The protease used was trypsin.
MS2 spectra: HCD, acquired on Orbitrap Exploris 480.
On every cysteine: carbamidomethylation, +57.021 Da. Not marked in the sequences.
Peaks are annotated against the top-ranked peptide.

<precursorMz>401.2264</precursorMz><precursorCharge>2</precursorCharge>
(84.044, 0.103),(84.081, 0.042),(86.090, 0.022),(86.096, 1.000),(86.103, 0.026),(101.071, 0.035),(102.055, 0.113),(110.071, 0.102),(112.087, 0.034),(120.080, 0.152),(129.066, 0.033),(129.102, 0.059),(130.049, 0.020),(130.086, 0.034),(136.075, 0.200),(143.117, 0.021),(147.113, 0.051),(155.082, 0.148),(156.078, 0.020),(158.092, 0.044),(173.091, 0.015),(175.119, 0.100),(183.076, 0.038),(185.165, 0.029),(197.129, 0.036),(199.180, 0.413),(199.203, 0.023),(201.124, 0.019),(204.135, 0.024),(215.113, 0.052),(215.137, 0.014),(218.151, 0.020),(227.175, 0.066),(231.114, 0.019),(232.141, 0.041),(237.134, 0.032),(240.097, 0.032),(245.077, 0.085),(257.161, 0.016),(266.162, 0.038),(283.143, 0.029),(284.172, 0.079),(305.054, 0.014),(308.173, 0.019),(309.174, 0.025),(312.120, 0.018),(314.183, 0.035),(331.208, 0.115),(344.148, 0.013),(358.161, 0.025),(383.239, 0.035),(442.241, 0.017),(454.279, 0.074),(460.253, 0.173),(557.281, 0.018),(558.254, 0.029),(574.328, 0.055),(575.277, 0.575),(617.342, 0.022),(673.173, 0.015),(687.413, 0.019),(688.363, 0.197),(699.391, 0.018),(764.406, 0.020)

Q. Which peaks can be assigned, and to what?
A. 175.119 -> y1; 232.141 -> y2; 331.208 -> y3; 460.253 -> y4; 575.277 -> y5; 688.363 -> y6; 227.175 -> b2; 158.092 -> y1-NH3; 215.113 -> y2-NH3; 314.183 -> y3-NH3; 442.241 -> y4-H2O; 558.254 -> y5-NH3; 199.180 -> a2; 245.077 -> DE internal; 358.161 -> LDE internal; 84.044 -> immonium E-H2O; 86.096 -> immonium L/I; 102.055 -> immonium E; 112.087 -> immonium R-NH3

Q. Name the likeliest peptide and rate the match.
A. LLDEVGR (0.99)

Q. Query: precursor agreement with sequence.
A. Calculated m/z: 401.2269; error: -1.2 ppm.

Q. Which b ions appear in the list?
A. b2.